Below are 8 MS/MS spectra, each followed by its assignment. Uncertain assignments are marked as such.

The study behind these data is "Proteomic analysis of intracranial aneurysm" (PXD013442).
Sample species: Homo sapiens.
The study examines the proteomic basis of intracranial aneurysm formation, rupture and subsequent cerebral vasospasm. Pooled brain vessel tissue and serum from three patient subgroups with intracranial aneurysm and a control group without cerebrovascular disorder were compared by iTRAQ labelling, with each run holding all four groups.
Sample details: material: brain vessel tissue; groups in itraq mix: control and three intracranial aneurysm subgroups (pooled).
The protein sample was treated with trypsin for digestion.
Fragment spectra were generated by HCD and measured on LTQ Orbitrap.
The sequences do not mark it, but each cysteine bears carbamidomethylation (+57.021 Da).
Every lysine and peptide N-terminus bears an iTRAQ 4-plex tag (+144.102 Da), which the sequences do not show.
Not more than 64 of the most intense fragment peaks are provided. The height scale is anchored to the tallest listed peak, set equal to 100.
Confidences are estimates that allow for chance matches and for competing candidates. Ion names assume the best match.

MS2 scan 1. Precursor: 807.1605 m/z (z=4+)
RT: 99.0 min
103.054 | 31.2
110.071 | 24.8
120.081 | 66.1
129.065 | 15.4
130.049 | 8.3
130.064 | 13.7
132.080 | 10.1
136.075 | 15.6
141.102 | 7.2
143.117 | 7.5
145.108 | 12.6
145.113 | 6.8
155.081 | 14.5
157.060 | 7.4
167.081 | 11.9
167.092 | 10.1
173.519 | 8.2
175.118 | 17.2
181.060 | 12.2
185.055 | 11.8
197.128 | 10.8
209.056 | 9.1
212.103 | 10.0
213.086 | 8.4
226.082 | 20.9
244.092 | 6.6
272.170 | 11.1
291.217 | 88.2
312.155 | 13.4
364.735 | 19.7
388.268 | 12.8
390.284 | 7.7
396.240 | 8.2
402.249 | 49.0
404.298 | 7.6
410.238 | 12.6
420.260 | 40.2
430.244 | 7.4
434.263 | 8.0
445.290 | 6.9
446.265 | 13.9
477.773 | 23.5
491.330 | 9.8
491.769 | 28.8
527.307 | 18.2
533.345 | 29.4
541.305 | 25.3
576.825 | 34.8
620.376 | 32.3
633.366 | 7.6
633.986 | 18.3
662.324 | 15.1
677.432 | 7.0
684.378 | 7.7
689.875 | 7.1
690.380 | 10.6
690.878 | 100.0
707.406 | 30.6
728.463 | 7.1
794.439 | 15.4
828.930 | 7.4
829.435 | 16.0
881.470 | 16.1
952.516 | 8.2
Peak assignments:
291.217	y1
420.260	y2
533.345	y3
620.376	y4
707.406	y5
794.439	y6
881.470	y7
952.516	y8
410.238	b4++
491.769	b5++
541.305	b6++
576.825	b7++
633.366	b8++
690.878	b9++
828.930	b11++
402.249	y2-H2O
690.380	y5-NH3
226.082	int. EN-H2O
244.092	int. EN
120.081	Imm-F
136.075	Imm-Y
145.108	tag ion
Best match: EKLCYVALDFENEMATAASSSSLEK (confidence 0.99)
Chemical formula: C131[13C]9H225N32[15N]3O47S2 | Mass error: +5.7 ppm | Intensity explained: 57% | Observed mass: 3224.613 Da

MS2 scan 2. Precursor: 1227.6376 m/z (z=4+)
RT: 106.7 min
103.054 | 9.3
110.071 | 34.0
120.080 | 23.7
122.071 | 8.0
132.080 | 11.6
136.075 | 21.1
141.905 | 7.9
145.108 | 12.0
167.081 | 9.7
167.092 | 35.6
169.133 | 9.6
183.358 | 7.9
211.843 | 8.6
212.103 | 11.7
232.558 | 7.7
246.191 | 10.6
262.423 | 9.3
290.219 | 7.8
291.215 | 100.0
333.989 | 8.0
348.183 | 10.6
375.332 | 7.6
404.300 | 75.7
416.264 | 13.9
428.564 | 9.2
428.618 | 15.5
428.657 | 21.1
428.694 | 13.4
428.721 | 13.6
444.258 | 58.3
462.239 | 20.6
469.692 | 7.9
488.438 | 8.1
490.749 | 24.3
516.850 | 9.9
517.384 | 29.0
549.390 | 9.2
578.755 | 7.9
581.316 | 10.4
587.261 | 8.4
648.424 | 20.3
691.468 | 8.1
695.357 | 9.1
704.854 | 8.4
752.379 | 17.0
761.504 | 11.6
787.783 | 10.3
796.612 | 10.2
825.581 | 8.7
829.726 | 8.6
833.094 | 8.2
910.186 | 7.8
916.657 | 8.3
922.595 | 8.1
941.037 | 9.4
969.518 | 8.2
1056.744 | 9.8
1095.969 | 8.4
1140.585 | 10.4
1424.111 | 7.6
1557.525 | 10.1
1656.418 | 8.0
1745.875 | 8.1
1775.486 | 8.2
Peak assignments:
291.215	y1
404.300	y2
517.384	y3
648.424	y4
761.504	y5
444.258	b3
581.316	b4
695.357	b5
348.183	b5++
462.239	b7++
416.264	a3
212.103	int. PN
110.071	Imm-H
120.080	Imm-F
145.108	tag ion
Best match: LGEHNIDVLEGNEQFINAAKIITHPNFNGNTLDNDIMLIK (confidence 0.60)
Observed mass: 4906.521 Da

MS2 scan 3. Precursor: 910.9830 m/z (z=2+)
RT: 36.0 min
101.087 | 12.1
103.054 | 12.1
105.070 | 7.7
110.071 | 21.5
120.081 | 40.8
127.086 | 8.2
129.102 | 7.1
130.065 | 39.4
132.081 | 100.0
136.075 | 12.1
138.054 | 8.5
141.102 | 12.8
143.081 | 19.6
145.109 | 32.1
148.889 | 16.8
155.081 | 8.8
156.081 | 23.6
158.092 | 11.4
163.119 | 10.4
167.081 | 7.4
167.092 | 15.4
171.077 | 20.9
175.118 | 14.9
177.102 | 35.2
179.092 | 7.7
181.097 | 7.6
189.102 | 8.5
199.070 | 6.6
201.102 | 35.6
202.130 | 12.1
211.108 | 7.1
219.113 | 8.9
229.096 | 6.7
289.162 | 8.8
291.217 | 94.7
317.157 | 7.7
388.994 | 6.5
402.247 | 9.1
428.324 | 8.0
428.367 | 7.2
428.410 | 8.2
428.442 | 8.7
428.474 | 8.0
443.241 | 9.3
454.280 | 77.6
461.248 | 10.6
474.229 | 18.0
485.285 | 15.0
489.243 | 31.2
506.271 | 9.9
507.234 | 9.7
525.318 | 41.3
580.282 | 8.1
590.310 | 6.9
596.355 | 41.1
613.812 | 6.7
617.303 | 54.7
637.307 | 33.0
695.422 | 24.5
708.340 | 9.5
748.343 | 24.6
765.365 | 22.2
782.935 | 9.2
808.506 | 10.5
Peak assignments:
291.217	y1
454.280	y2
525.318	y3
596.355	y4
695.422	y5
808.506	y6
489.243	b3
617.303	b4
748.343	b5
507.234	b7++
461.248	a3
110.071	Imm-H
136.075	Imm-Y
145.109	tag ion
Best match: TNEQMHQLVAAYK (confidence 0.99)
Chemical formula: C74[13C]6H129N21[15N]2O23S | Mass error: +1.1 ppm | Intensity explained: 39% | Observed mass: 1819.951 Da

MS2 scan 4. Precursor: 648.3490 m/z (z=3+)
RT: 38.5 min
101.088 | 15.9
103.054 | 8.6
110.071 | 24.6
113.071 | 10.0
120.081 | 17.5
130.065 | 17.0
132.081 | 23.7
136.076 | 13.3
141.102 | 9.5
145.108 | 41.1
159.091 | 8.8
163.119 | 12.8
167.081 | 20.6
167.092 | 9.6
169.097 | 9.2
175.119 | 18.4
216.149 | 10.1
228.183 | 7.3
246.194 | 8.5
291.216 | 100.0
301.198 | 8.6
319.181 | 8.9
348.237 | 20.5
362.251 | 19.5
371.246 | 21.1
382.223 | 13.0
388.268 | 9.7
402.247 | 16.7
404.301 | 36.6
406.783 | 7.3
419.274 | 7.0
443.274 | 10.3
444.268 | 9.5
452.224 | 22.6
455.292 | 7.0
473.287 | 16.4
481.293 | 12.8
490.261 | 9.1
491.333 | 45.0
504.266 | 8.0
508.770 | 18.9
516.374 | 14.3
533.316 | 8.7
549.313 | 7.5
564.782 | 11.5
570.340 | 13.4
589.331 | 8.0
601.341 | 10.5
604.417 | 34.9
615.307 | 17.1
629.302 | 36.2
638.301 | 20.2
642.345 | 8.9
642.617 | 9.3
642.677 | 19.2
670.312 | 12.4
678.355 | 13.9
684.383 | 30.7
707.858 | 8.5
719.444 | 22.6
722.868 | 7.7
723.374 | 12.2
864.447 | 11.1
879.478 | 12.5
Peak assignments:
291.216	y1
404.301	y2
491.333	y3
604.417	y4
719.444	y5
879.478	y6
508.770	y7++
722.868	y12++
864.447	y15++
216.149	b1
570.340	b5
684.383	b6
670.312	b12++
678.355	y11-H2O++
382.223	b3-H2O
481.293	b4-H2O
642.345	parent-H2O+++
642.677	parent-NH3+++
110.071	Imm-H
145.108	tag ion
723.374	y12++ isotope
Best match: APSVANVGSHCDLSLK (confidence 0.99)
Chemical formula: C77[13C]6H139N23[15N]2O26S | Mass error: +3.4 ppm | Intensity explained: 47% | Observed mass: 1942.025 Da

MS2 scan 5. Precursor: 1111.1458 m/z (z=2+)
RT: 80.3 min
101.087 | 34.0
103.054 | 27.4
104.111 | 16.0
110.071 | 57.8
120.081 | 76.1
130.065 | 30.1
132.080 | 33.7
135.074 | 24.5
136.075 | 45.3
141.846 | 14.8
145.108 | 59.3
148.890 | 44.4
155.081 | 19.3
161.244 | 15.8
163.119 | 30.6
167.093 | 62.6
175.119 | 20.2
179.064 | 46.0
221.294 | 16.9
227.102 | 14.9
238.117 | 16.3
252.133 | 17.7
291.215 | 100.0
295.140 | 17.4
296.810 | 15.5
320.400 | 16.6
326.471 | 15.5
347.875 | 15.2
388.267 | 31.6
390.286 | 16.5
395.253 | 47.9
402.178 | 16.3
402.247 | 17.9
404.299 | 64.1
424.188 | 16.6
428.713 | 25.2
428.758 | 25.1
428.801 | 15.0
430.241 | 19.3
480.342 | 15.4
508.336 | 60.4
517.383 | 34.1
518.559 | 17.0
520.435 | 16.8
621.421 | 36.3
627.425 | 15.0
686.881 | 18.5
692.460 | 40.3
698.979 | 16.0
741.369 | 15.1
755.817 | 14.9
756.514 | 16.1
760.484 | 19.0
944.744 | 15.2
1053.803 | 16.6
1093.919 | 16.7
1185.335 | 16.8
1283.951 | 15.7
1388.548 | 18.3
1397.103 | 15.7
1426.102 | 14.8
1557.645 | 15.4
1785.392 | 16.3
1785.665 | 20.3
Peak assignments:
291.215	y1
404.299	y2
517.383	y3
395.253	b2
508.336	b3
621.421	b4
692.460	b5
480.342	a3
110.071	Imm-H
145.108	tag ion
Best match: HILLAVANDEELNQLLK (confidence 0.90)
Chemical formula: C94[13C]6H169N25[15N]2O29 | Mass error: +2.2 ppm | Intensity explained: 30% | Observed mass: 2220.277 Da

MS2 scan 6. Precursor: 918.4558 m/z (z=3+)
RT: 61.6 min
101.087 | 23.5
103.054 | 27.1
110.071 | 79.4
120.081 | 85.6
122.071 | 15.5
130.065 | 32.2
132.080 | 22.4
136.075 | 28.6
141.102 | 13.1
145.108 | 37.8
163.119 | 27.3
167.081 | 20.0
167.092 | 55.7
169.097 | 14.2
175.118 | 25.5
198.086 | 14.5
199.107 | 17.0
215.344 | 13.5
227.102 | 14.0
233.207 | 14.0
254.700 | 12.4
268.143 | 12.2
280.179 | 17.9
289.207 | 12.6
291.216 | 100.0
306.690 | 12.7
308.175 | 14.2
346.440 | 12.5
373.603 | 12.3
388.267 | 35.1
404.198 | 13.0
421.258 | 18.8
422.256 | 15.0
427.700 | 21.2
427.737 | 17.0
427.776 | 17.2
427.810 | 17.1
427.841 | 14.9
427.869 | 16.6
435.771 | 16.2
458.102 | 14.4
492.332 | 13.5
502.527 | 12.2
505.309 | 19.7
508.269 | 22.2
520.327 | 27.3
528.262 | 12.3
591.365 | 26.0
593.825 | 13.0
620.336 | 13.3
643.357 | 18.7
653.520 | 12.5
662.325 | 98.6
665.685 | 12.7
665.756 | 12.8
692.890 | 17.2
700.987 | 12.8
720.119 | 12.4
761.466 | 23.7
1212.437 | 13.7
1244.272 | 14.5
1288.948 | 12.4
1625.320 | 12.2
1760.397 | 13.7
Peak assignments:
291.216	y1
508.269	y3
308.175	b1
421.258	b2
520.327	b3
591.365	b4
761.466	b6
280.179	a1
492.332	a3
110.071	Imm-H
120.081	Imm-F
136.075	Imm-Y
145.108	tag ion
Best match: YLVALGHAYHPEEFVCSQCGK (confidence 0.90)
Chemical formula: C118[13C]6H185N31[15N]2O34S2 | Mass error: +4.0 ppm | Intensity explained: 34% | Observed mass: 2752.346 Da

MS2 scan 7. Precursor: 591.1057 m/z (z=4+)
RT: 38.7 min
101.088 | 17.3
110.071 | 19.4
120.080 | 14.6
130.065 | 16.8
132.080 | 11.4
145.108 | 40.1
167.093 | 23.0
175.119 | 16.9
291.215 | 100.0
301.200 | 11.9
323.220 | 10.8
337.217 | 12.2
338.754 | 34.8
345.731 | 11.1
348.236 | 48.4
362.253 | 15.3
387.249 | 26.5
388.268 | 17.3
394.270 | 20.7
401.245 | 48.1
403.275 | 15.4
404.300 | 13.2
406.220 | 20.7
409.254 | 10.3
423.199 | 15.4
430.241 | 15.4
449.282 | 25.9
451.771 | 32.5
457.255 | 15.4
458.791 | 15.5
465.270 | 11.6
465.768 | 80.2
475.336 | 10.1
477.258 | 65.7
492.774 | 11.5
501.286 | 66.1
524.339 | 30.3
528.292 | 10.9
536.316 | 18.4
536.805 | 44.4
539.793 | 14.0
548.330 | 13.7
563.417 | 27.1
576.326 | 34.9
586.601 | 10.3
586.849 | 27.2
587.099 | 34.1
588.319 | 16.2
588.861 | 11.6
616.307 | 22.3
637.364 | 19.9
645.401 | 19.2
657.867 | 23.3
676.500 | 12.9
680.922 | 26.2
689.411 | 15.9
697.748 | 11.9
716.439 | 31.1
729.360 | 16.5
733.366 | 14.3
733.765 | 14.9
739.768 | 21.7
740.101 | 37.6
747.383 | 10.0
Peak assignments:
291.215	y1
563.417	y2
676.500	y3
338.754	y3++
403.275	y4++
524.339	y6++
588.861	y7++
645.401	y8++
680.922	y9++
716.439	y10++
337.217	b3++
401.245	b4++
465.768	b5++
501.286	b6++
536.805	b7++
657.867	b9++
394.270	y4-H2O++
458.791	y5-H2O++
457.255	b5-NH3++
492.774	b6-NH3++
528.292	b7-NH3++
586.601	parent-H2O++++
586.849	parent-NH3++++
145.108	tag ion
587.099	parent-NH3++++ isotope
Best match: QKQQEAALELEELKK (confidence 0.90)
Chemical formula: C93[13C]12H181N25[15N]4O31 | Mass error: +7.4 ppm | Intensity explained: 50% | Observed mass: 2360.394 Da

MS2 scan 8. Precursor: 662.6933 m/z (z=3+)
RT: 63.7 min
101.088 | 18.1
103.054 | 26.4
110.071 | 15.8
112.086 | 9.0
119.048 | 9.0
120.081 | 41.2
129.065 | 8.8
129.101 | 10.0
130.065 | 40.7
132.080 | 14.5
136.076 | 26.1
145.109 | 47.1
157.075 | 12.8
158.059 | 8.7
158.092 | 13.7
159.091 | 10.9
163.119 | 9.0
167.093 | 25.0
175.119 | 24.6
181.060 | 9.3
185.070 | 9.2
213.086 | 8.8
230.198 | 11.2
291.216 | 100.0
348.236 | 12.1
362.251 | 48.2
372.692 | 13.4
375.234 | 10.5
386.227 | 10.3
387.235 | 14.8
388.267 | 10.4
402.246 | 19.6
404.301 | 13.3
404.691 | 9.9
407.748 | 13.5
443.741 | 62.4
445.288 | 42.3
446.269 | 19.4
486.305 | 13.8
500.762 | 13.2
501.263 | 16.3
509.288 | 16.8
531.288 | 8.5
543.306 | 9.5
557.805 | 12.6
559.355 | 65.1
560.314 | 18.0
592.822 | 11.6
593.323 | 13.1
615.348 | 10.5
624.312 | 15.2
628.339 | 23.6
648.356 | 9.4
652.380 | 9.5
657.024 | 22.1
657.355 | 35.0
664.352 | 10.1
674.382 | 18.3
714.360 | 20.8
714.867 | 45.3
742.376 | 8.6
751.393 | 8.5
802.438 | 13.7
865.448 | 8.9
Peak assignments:
175.119	y1
375.234	y3
446.269	y4
559.355	y5
674.382	y6
802.438	y7
387.235	b2
486.305	b3
615.348	b4
386.227	b5++
443.741	b6++
500.762	b7++
592.822	b9++
714.360	b11++
158.092	y1-NH3
657.355	y6-NH3
742.376	y13-NH3++
230.198	a1
657.024	parent-NH3+++
112.086	Imm-R-NH3
145.109	tag ion
501.263	b7++ isotope
593.323	b9++ isotope
Best match: LEVERDNLAQDLATVR (confidence 0.99)
Chemical formula: C81[13C]3H144N25[15N]O29 | Mass error: -4.2 ppm | Intensity explained: 38% | Observed mass: 1985.058 Da